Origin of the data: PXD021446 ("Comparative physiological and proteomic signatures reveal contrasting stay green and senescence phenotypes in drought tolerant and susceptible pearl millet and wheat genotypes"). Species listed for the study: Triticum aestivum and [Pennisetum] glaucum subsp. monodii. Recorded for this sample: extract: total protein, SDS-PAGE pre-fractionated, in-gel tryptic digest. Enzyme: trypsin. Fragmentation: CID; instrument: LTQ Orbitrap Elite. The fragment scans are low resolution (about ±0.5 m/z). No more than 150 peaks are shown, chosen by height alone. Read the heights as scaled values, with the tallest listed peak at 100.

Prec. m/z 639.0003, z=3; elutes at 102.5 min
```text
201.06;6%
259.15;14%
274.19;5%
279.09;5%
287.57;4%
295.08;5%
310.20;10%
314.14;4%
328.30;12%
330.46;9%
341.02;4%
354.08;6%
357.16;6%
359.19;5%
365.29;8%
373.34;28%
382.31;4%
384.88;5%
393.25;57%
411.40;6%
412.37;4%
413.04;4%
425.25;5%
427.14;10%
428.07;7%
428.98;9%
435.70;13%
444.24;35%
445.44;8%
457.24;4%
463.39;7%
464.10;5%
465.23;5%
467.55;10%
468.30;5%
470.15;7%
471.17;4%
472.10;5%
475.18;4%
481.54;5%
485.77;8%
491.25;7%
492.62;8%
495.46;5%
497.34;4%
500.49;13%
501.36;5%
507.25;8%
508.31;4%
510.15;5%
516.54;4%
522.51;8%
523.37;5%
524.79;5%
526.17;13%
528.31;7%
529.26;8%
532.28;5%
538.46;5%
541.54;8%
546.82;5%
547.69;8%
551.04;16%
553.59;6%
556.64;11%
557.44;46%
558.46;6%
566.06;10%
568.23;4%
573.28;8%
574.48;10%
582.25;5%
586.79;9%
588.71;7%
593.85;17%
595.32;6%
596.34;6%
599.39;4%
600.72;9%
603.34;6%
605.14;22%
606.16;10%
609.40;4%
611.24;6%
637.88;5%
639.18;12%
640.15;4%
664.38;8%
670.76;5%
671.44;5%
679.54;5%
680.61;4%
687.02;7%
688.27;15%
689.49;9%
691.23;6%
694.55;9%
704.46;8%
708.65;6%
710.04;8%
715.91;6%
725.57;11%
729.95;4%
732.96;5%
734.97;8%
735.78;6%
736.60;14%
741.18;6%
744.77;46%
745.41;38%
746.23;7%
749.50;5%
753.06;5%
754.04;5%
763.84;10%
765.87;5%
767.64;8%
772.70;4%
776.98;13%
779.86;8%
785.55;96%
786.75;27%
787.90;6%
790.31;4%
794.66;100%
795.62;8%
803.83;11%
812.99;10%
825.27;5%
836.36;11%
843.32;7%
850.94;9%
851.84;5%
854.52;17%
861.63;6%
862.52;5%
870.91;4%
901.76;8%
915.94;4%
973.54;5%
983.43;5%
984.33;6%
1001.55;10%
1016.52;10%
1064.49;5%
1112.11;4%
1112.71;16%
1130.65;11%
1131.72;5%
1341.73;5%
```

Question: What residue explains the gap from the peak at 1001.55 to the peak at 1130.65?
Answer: The gap comes to 129.10. The residue that fits is glutamate (E), residue mass 129.04.

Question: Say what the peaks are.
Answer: 274.19: y2 +VR | 373.34: y3 +V | 444.24: y4 +A | 557.44: y5 +L | 785.55: y7 +PM | 393.25: y7^2 | 522.51: y9^2 +EE | 586.79: y10^2 +E | 744.77: y13^2 +NTT | 794.66: y14^2 +V | 850.94: y15^2 +I | 328.30: b3 +(ac)-ATI | 1001.55: b9 | 1130.65: b10 +E | 566.06: b10^2 | 736.60: b13^2 +PML | 310.20: b3-H2O | 854.52: b8-H2O | 445.44: y4 13C | 558.46: y5 13C | 1131.72: b10 13C

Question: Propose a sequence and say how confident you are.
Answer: (ac)-ATIVNTTEEEPMLAVVR (high)

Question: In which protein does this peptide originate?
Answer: Eukaryotic translation initiation factor 3 subunit M (CFC21_050375, A0A9R1G4A1, Triticum aestivum), residues 2 to 18; number of other genes with the same peptide: 6.

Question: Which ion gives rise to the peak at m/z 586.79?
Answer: For m/z 586.79, the assignment is y10^2: the last 10 residues (EEEPMLAVVR), charge 2+.